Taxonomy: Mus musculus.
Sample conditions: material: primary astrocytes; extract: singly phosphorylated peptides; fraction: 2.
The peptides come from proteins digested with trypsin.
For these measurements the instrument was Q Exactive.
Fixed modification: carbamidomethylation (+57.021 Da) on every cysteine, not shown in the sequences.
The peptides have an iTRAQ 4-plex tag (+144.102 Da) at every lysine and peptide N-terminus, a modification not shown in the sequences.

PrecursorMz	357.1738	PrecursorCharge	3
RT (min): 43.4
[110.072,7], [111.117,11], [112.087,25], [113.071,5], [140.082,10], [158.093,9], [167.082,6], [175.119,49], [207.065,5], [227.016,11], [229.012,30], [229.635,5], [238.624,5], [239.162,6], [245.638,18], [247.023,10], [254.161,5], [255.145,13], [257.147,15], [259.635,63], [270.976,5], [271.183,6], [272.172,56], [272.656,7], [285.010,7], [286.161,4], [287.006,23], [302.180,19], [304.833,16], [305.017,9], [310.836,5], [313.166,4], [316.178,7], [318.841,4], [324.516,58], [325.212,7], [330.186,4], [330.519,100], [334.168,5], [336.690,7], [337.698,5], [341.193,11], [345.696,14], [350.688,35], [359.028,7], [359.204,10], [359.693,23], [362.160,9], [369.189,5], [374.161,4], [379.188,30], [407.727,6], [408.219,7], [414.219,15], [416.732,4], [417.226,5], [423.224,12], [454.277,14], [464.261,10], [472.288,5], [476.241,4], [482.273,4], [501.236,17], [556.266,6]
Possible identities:
#1 GCRLS(ph)PR - 0.99
Calculated monoisotopic mass: 1068.5021 Da
From protein: CTP synthase 1 (Ctps1, P70698)
Position in protein: 558-564
Organism: Mus musculus
Neutral mass: 1068.500 Da
Labelled peaks:
[110.072,7] [?], [111.117,11] [?], [112.087,25] [imm. R-NH3], [113.071,5] [?], [140.082,10] [?], [158.093,9] [y1-NH3], [167.082,6] [?], [175.119,49] [y1], [207.065,5] [?], [227.016,11] [?], [229.012,30] [?], [229.635,5] [?], [238.624,5] [?], [239.162,6] [?], [245.638,18] [?], [247.023,10] [?], [254.161,5] [y2-H2O], [255.145,13] [y2-NH3], [257.147,15] [?], [259.635,63] [b3++], [270.976,5] [?], [271.183,6] [?], [272.172,56] [y2], [272.656,7] [?], [285.010,7] [?], [286.161,4] [?], [287.006,23] [?], [302.180,19] [?], [304.833,16] [?], [305.017,9] [?], [310.836,5] [?], [313.166,4] [?], [316.178,7] [b4++], [318.841,4] [?], [324.516,58] [p-H3PO4+++], [325.212,7] [?], [330.186,4] [?], [330.519,100] [?], [334.168,5] [a2], [336.690,7] [?], [337.698,5] [?], [341.193,11] [y3-H3PO4], [345.696,14] [?], [350.688,35] [b5-H3PO4++], [359.028,7] [?], [359.204,10] [?], [359.693,23] [?], [362.160,9] [b2], [369.189,5] [?], [374.161,4] [?], [379.188,30] [?], [407.727,6] [?], [408.219,7] [?], [414.219,15] [?], [416.732,4] [?], [417.226,5] [?], [423.224,12] [?], [454.277,14] [y4-H3PO4], [464.261,10] [?], [472.288,5] [?], [476.241,4] [?], [482.273,4] [?], [501.236,17] [b3-NH3], [556.266,6] [?]